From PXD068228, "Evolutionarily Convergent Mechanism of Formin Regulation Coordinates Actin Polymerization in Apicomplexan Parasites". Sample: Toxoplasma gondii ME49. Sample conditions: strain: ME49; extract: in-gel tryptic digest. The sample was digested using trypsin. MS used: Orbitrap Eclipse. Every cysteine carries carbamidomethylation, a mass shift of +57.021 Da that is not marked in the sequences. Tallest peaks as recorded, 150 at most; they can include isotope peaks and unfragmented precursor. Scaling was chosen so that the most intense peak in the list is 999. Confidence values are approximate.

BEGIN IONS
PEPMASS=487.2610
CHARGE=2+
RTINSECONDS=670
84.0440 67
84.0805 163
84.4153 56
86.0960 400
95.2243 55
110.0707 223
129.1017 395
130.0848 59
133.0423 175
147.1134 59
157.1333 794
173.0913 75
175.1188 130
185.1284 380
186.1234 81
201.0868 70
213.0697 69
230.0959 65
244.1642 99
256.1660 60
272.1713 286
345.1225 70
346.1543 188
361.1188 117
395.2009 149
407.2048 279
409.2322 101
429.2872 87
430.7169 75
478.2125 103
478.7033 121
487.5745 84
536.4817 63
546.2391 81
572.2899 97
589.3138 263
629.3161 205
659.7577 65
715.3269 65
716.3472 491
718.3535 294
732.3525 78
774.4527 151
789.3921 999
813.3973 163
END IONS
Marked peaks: imm. E-H2O (84.04), imm. K-NH3 (84.08), imm. L/I (86.10), y(1)-H2O (129.10), y(1)-NH3 (130.08), imm. C(cam) (133.04), y(1) (147.11), a(2) (157.13), int AE-CO (173.09), b(2) (185.13), int GK (186.12), int AE (201.09), y(2) (244.16), b(3) (256.17), int CGK (346.15), int AEC (361.12), y(7) 2+ (395.20), y(4) (429.29), y(5)-NH3 (572.29), y(5) (589.31), y(6) (718.35), y(7) (789.39)
Assignment: AIAECGKPK (0.99)
Chemical formula: C41H72N12O13S | Calculated mass: 972.5063 Da | Precursor mass error: +1.2 ppm | Matched intensity: 62% | Cleavages seen: 6 of 8 | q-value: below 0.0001